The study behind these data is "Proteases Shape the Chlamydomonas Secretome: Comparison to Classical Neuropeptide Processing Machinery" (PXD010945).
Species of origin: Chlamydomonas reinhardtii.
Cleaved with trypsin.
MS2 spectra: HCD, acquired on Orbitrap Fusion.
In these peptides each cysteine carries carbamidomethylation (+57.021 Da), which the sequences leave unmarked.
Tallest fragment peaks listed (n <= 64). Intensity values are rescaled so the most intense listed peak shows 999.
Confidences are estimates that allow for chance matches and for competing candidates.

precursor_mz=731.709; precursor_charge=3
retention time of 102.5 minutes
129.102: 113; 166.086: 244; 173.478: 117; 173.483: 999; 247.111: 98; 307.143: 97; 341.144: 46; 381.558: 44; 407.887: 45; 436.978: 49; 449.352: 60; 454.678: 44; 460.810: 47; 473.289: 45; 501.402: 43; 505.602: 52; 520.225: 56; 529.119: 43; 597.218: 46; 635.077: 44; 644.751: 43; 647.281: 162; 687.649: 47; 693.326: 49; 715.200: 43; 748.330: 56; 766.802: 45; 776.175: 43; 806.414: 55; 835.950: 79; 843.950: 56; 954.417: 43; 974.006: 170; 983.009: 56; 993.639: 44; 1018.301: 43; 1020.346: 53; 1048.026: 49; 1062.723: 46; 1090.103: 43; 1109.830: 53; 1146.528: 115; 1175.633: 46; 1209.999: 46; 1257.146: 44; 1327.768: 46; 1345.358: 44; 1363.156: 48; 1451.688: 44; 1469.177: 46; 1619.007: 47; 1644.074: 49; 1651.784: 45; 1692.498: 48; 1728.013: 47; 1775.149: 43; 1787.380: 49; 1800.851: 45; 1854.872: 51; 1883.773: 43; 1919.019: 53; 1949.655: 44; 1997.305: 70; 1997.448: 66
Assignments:
| m/z | ion |
|---|---|
| 129.102 | y(1)-H2O+ |
| 247.111 | b(2)+ |
| 307.143 | y(2)+ |
| 647.281 | y(6)+ |
| 693.326 | b(6)+ |
| 748.330 | y(7)+ |
| 806.414 | b(7)+ |
| 835.950 | y(16)++ |
| 974.006 | y(18)++ |
| 1146.528 | y(11)+ |
Hits:
#1 VM[Oxidation]FEGILLKPAMVTPGADCK, fairly confident
Mods: oxidation on M2
Calculated monoisotopic mass: 2192.1044 Da
Share of listed intensity explained: 21%
Bond coverage: 8 of 19
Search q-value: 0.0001
Protein match: Fructose-bisphosphate aldolase 1, chloroplastic (ALDCHL, Q42690)
Protein positions: 238-257
Species: Chlamydomonas reinhardtii
Measured neutral mass: 2192.105 Da
Order not shown by the fragments: V1-M2, F3-E4, G5-I6, L8-K9, P10-V13, P15-D18, C19-K20